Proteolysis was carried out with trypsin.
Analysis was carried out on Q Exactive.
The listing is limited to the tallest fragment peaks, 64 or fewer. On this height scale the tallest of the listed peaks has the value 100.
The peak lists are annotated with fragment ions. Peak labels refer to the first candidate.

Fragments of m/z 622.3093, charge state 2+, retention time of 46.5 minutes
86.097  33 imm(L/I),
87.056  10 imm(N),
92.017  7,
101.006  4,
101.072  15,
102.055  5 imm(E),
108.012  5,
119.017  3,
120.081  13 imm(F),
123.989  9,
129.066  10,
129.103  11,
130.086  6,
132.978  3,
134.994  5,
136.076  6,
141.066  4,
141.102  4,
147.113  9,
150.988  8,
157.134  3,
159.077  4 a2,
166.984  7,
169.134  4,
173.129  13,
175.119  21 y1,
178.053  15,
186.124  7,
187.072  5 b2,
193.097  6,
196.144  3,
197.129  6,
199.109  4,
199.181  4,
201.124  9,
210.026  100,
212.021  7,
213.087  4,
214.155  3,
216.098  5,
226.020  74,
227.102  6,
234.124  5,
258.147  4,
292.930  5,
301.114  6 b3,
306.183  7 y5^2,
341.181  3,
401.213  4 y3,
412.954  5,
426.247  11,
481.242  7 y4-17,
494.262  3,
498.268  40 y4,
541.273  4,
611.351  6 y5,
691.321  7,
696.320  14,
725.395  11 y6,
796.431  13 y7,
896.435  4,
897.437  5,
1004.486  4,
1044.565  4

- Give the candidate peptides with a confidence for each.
  ADNFANIPPER
Confidence: 99%

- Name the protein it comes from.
  Superoxide dismutase [Cu-Zn] (sodC, A0QQQ1), residues 194 to 204.

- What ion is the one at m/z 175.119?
  m/z 175.119, ion y1, the last residue (R), charge 1+.